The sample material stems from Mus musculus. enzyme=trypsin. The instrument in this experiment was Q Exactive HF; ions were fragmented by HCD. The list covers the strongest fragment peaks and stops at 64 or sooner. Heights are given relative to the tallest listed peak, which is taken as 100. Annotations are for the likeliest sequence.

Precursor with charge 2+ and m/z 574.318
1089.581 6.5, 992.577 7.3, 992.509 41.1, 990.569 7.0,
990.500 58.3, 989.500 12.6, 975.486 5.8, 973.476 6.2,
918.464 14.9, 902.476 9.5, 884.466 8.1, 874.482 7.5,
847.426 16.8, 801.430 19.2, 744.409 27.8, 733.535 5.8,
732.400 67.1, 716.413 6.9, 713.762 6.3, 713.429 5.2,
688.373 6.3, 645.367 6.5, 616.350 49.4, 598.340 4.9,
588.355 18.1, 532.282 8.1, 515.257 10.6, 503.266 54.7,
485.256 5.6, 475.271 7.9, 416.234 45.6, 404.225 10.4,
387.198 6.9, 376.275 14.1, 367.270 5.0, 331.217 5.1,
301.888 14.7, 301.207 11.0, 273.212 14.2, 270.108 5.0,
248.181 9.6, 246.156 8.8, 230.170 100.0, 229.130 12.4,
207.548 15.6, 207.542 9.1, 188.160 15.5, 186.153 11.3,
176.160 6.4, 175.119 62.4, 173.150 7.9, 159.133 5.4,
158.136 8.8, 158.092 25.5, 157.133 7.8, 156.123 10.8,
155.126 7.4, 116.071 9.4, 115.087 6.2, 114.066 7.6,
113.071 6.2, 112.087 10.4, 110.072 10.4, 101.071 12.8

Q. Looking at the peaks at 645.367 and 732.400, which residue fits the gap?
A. Gap: 87.033 | Match: serine (S) | Residue mass: 87.032

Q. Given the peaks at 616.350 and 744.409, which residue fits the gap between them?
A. Observed difference: 128.059. Matching residue: glutamine (Q). Residue mass: 128.059.

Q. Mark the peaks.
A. 101.071 (immonium Q) | 112.087 (immonium R-NH3) | 158.092 (y1-NH3) | 175.119 (y1) | 229.130 (y2-NH3) | 230.170 (tag ion) | 246.156 (y2) | 273.212 (a1) | 301.207 (b1) | 387.198 (y4-NH3) | 404.225 (y4) | 416.234 (b2) | 475.271 (a3) | 485.256 (b3-H2O) | 503.266 (b3) | 515.257 (y5-NH3) | 532.282 (y5) | 588.355 (a4) | 598.340 (b4-H2O) | 616.350 (b4) | 645.367 (y6) | 716.413 (a5) | 732.400 (y7) | 744.409 (b5) | 801.430 (b6) | 847.426 (y8) | 874.482 (a7) | 884.466 (b7-H2O) | 902.476 (b7)

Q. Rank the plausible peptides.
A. [+229.1629]-ADSIQGTAR (confidence 99%)

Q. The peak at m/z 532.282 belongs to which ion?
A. The peak at m/z 532.282 comes from y5, that is, the last 5 residues (QGTAR), charge 1+.

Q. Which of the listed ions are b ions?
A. b1, b2, b3, b4, b5, b6 and b7.

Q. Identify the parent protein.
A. Tenascin XB (Tnxb, A0A5F8MPH8), residues 3854 to 3862; the same sequence is also encoded elsewhere (other genes: 1).